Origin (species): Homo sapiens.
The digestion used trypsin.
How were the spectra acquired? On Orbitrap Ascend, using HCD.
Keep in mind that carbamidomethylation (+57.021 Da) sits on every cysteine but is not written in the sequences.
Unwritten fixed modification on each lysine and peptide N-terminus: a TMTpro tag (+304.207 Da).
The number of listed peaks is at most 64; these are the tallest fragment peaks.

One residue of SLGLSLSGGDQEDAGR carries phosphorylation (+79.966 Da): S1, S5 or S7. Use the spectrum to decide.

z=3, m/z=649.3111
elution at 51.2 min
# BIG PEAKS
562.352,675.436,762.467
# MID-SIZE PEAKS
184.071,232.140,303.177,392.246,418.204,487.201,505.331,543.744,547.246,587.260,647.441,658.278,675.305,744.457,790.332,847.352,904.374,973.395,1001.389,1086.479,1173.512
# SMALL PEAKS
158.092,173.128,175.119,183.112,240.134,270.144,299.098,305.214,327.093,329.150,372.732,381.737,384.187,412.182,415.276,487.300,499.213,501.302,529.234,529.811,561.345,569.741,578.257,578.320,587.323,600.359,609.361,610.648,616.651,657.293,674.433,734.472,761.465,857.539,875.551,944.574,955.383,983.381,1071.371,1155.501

The location is S7: SLGLSLS[Phospho]GGDQEDAGR. What is seen for b5 at 762.467, b6 at 875.551 and y10 at 1071.371 fits S7 and does not fit S5. What is seen for b3 at 562.352, b4 at 675.436 and b5 at 762.467 fits S7 and does not fit S1.

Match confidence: 99%
Fragment assignments: 562.352: b3, 675.436: b4, 762.467: b5, 303.177: y3, 973.395: y10-H3PO4, 675.305: y6, 847.352: y8, 1086.479: y11-H3PO4, 904.374: y9, 744.457: b5-H2O, 1173.512: y12-H3PO4, 790.332: y7, 418.204: y4, 547.246: y5, 647.441: a4, 392.246: b1, 505.331: b2, 587.260: y12-H3PO4(2+), 487.201: y10-H3PO4(2+), 543.744: y11-H3PO4(2+), 658.278: y6-NH3, 232.140: y2, 175.119: y1, 616.651: prec-H3PO4(3+), 1071.371: y10, 734.472: a5, 857.539: b6-H2O, 875.551: b6, 944.574: b7-H3PO4, 329.150: y6-H2O(2+), 158.092: y1-NH3, 305.214: intact tag, 657.293: y6-H2O, 529.234: y5-H2O